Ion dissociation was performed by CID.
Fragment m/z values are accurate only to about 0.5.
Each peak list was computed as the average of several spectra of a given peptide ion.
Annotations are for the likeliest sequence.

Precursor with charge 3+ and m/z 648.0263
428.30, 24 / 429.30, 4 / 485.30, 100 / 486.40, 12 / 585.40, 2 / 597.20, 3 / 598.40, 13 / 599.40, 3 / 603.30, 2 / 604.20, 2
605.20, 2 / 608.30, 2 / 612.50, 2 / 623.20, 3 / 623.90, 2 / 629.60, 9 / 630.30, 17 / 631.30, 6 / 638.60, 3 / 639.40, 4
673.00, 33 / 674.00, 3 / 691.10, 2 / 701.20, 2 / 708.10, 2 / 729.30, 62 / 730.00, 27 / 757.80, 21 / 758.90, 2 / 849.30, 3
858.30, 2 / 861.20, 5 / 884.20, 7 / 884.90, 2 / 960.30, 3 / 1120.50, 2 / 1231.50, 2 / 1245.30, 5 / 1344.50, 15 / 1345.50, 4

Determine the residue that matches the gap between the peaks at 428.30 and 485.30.
The residue matching the gap of 57.00 is glycine (G), residue mass 57.02.

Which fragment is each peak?
mz,ion
428.30,y4
429.30,y4 iso1
485.30,y5
486.40,y5 iso1
623.20,b12^2
673.00,b13^2
691.10,b6
708.10,y14^2
729.30,b14^2
757.80,b15^2
849.30,y17-H2O^2
858.30,y17^2
861.20,b8
884.20,b18^2
960.30,b9
1245.30,b12
1344.50,b13
1345.50,b13 iso1

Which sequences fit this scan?
#1 LIDDAYGLVVDAVLGPGVR | 99%

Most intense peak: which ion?
That's y5 at m/z 485.30, in other words the last 5 residues (GPGVR), charge 1+.

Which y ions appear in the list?
y4, y5, y14 and y17.

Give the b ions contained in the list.
b6, b8, b9, b12, b13, b14, b15 and b18.